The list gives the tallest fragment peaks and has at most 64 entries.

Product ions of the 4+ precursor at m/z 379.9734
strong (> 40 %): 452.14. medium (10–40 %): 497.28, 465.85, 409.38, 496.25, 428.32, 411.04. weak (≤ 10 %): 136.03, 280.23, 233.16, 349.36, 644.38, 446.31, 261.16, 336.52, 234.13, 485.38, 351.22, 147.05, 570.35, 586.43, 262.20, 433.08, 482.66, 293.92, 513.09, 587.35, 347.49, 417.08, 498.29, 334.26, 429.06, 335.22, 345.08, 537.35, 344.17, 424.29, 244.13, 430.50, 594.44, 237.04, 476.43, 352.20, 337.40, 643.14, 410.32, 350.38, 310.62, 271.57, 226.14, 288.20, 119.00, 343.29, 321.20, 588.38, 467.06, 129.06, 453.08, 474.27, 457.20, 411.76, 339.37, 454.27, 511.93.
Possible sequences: {"YGRPLLGC[+71.0371]TIKPK": "favoured, 70%"}
Measured neutral mass: 1515.864 Da
Explained peaks: 147.05 (y1); 244.13 (y2); 485.38 (y4); 586.43 (y5); 409.38 (y7^2); 465.85 (y8^2); 452.14 (y12^3); 474.27 (b4); 349.36 (a3); 136.03 (imm. Y)

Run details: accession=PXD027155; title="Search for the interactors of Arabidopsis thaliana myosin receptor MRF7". The sample analysed here came from Arabidopsis thaliana. Sample details: strain: Col-0; material: whole seedlings; genotype: overexpression of GFP-MRF7; treatment: GFP-Trap pull-down; time: 2 weeks; medium: half-strength MS agar; extract: GFP-Trap co-immunoprecipitate, in-gel trypsin digest. The sample was digested using trypsin. The instrument in this experiment was LTQ Orbitrap Velos; ions were fragmented by CID. Fragment m/z values are accurate only to about 0.5.